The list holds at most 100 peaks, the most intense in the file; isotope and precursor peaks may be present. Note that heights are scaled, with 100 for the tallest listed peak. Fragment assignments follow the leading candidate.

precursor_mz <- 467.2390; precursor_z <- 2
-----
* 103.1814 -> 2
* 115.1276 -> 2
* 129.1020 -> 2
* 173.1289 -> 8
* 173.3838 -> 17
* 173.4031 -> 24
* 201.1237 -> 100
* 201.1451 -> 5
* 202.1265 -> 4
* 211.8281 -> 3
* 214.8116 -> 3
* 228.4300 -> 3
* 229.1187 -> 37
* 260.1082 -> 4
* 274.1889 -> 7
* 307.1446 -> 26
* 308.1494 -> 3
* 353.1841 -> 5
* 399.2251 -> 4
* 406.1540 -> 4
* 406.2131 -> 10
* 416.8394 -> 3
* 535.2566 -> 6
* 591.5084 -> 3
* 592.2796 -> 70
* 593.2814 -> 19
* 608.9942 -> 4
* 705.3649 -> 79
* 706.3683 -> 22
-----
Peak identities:
307.14,y2
406.21,y3
535.26,y4
592.28,y5
705.36,y6
353.18,y6²⁺
229.12,b2
399.23,b4
129.10,y1-H2O
201.12,a2
260.11,VC[Carbamidomethyl] internal
202.13,a2+i
308.15,y2+i
593.28,y5+i
706.37,y6+i
Peptide: DLLGEVC[Carbamidomethyl]K
Match confidence: firm, 99%
Elemental formula: C39H68N10O14S
Share of listed intensity explained: 81%
Bond coverage: 5 of 7
Protein match: Acetate--CoA ligase (acsA2, A0A0D8FRT3)
Taxon: Ferrimicrobium acidiphilum
Precursor neutral mass: 932.463 Da

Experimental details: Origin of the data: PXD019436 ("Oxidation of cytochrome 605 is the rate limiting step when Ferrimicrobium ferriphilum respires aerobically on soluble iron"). The biological material was derived from Ferrimicrobium acidiphilum DSM 19497. Cleaved with trypsin. The instrument was Orbitrap Fusion, and the fragmentation method was HCD.